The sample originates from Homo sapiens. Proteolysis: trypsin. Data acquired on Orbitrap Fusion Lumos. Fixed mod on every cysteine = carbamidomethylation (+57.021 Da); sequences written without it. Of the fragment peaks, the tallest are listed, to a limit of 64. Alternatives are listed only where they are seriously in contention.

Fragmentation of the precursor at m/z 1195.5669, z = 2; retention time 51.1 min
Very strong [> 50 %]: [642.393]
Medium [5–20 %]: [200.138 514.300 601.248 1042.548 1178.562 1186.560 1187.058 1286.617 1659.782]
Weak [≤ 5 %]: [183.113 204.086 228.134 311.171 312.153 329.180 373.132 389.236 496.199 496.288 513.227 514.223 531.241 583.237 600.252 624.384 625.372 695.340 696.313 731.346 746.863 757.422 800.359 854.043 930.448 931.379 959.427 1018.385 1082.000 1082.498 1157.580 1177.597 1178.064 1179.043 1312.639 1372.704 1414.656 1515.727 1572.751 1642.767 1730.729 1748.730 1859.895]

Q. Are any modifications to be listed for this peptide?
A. Yes. Present: deamidation on N5.

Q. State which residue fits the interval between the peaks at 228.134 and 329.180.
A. Spacing 101.046 -> threonine (T), residue mass 101.048.

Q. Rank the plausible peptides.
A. QVTSN(deam)SLSGTQEDGLDDPRLEK
P(correct): 98%

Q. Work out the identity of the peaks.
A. a2 = 200.14, b2 = 228.13, b3-H2O = 311.17, b3-NH3 = 312.15, b3 = 329.18, int QED = 373.13, y3 = 389.24, int PRLE = 496.29, b5-H2O = 513.23, b5 = 531.24, b6-H2O = 600.25, b6-NH3 = 601.25, y5-H2O = 624.38, y5-NH3 = 625.37, y5 = 642.39, b7 = 731.35, y6 = 757.42, y17^2 = 930.45, b10-NH3 = 959.43, y9 = 1042.55, y20^2 = 1082.00, y20^2+i = 1082.50, y10 = 1157.58, precursor-H2O^2 = 1186.56, precursor-NH3^2 = 1187.06, y11 = 1286.62, y12 = 1414.66, y13 = 1515.73, y14 = 1572.75, y15-NH3 = 1642.77, y15 = 1659.78, b17-H2O = 1730.73, b17 = 1748.73, y17 = 1859.90

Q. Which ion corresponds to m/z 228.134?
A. m/z 228.134 is b2: the first 2 residues (QV), charge 1+.

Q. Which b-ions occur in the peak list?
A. b2, b3, b5, b7 and b17.

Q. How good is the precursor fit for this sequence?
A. m/z calculated: 1195.5695. Resulting error: -2.2 ppm.